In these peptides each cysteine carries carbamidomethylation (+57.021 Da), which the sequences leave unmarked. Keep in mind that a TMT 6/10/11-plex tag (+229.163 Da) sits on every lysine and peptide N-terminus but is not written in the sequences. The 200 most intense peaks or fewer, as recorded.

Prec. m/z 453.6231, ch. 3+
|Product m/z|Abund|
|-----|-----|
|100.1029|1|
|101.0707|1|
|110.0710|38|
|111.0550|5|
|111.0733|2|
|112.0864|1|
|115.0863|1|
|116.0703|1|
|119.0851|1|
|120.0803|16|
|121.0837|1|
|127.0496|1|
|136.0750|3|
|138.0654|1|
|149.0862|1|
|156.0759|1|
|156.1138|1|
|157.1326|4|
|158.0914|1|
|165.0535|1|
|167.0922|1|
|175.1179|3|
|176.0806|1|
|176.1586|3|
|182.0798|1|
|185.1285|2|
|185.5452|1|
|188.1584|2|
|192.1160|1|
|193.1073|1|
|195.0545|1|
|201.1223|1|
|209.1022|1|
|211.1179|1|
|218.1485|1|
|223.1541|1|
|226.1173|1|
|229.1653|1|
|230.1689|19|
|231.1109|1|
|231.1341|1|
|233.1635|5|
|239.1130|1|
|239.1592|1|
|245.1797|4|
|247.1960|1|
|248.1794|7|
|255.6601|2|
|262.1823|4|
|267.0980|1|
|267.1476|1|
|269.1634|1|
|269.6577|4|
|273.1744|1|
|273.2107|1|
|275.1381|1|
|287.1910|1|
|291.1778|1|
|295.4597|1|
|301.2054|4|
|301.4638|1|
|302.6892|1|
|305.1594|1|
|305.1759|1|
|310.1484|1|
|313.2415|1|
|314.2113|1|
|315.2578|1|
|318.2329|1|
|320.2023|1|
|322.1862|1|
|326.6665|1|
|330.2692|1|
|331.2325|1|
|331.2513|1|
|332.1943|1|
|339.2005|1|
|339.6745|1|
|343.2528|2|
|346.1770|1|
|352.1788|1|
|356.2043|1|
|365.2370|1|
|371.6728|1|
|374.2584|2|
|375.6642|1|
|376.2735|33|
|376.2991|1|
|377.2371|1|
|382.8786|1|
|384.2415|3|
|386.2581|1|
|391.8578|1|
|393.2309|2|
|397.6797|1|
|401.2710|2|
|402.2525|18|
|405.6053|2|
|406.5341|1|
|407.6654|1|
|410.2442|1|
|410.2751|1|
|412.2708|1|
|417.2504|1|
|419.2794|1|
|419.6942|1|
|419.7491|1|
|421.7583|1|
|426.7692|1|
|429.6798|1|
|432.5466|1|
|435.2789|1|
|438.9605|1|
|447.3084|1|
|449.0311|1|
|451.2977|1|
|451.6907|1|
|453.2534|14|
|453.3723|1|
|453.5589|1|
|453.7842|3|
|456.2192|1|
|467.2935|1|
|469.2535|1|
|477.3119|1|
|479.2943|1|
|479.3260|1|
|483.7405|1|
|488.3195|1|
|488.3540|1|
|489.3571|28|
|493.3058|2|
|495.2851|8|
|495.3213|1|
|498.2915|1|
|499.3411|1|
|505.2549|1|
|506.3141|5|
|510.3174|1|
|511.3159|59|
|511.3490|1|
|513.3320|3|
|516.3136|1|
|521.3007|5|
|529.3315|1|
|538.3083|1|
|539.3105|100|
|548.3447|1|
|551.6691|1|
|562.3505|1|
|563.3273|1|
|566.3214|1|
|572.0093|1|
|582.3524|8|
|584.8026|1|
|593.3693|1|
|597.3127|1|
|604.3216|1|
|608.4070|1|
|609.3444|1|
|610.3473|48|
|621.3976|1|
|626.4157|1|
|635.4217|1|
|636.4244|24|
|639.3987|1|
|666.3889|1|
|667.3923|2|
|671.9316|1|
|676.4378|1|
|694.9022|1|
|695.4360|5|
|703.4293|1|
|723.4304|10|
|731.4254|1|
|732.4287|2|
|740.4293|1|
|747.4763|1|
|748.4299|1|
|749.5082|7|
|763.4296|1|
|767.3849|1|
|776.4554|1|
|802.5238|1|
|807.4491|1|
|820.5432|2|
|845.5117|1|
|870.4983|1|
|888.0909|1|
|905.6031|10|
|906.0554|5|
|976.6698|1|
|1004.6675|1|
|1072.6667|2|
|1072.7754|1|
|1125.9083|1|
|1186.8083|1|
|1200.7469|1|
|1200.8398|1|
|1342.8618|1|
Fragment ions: 110.07 = immonium H, 111.07 = immonium H M+1, 120.08 = immonium F, 121.08 = immonium F M+1, 157.13 = int. AL-CO, 185.13 = int. AL, 209.10 = int. HA, 211.12 = int. TH-CO, 230.17 = whole tag, 239.11 = int. TH, 245.18 = y2 2+, 273.21 = a1, 301.21 = b1, 310.15 = int. THA, 322.19 = int. HAL, 332.19 = int. ALF, 374.26 = a2, 376.27 = y1, 384.24 = b2-H2O, 402.25 = b2, 469.25 = int. HALF, 489.36 = y2, 511.32 = a3, 521.30 = b3-H2O, 539.31 = b3, 582.35 = a4, 610.35 = b4, 636.42 = y3, 695.44 = a5, 723.43 = b5, 749.51 = y4, 820.54 = y5, 870.50 = b6
Candidates:
1) ATHALFLK (almost certain)
Chemical formula: C59[13C]8H109N13[15N]2O14 | Theoretical neutral mass: 1357.8488 Da | Cleavages seen: 7 of 7 | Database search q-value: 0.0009 | Precursor neutral mass: 1357.847 Da | Stretches of unproven order: none

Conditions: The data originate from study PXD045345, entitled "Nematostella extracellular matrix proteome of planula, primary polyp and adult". The sample analysed here came from Nematostella vectensis. Experimental condition: material: decellularized mesoglea (extracellular matrix). Digested with trypsin. Analysis was carried out on Q Exactive.